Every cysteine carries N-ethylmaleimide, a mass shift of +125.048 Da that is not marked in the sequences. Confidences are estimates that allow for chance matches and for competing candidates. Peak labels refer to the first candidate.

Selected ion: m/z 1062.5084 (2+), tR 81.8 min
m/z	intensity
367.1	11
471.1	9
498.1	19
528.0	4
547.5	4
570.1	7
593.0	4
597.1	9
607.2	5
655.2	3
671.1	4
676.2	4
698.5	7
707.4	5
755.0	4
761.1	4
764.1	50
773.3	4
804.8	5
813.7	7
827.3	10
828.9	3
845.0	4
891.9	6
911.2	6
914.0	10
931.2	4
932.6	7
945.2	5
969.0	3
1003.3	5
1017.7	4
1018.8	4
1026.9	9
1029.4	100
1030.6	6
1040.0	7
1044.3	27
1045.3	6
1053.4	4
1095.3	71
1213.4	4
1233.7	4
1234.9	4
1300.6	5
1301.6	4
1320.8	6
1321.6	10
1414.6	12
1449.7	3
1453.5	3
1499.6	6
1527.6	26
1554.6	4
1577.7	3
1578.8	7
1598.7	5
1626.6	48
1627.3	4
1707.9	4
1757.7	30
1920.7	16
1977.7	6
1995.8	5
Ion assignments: 367.1 = y3, 471.1 = b3, 498.1 = y4, 570.1 = b4, 597.1 = y5, 607.2 = b10++, 671.1 = b5, 764.1 = b13++, 813.7 = b14++, 827.3 = y15++, 891.9 = y16++, 911.2 = y8, 1029.4 = b8, 1053.4 = precursor-H2O++, 1095.3 = y10, 1213.4 = b10, 1414.6 = b12, 1453.5 = y13, 1499.6 = a13, 1527.6 = b13, 1554.6 = y14, 1598.7 = a14, 1626.6 = b14, 1757.7 = b15, 1920.7 = b16, 1977.7 = b17
Candidates:
* CIEVTSRDPSSNIVMYGK - confident
Mods: only the fixed ones | Molecular formula: C90H146N24O31S2 | Calculated mass: 2123.0027 Da | Precursor mass error: -0.2 ppm | Share of listed intensity explained: 70% | Cleavages seen: 12 of 17 | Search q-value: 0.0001 | Organism: Mus musculus | Measured neutral mass: 2123.002 Da | Order not shown by the fragments: C1-I2, S6-D8, P9-S10, S11-N12

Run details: Digestion of the proteins employed trypsin. The spectra come from Orbitrap Fusion Lumos, and fragmentation was by CID. MS2 resolution: low (0.5 m/z tolerance).